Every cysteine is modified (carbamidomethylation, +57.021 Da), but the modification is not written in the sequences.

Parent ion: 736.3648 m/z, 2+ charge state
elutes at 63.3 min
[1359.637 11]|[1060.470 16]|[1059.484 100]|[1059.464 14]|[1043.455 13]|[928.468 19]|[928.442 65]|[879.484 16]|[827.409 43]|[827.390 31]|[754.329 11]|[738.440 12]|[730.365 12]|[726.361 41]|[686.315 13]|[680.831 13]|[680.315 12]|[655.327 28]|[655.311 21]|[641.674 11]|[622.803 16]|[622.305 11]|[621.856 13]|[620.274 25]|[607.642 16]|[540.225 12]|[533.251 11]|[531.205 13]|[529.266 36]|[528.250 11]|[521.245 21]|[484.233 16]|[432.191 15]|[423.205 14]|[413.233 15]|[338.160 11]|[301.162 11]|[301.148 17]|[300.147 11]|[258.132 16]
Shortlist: {"IDAIMTTAQSHQR": "99%"}
Chemical formula: C60H102N20O21S; Explained intensity: 48%; Bonds covered: 6 of 12; Observed mass: 1470.715 Da; Termini: one end was not made by the enzyme; Order not fixed by the main ion series: I1-D2, A3-I4, Q9-R13
Fragment assignments: {"internal-TAQ": 301.148, "b4": 413.233, "y3-NH3": 423.205, "y9-H2O 2+": 521.245, "y11 2+": 622.305, "y11 2+ 13C": 622.803, "y5": 655.327, "y6": 726.361, "y7": 827.409, "b9-NH3": 928.442, "y8": 928.468, "y9": 1059.484}

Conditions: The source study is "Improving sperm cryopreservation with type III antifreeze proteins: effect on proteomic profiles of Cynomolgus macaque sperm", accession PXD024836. Recorded for this sample: organism: Macaca fascicularis; material: sperm. Digestion enzyme: trypsin. Spectra from timsTOF Pro.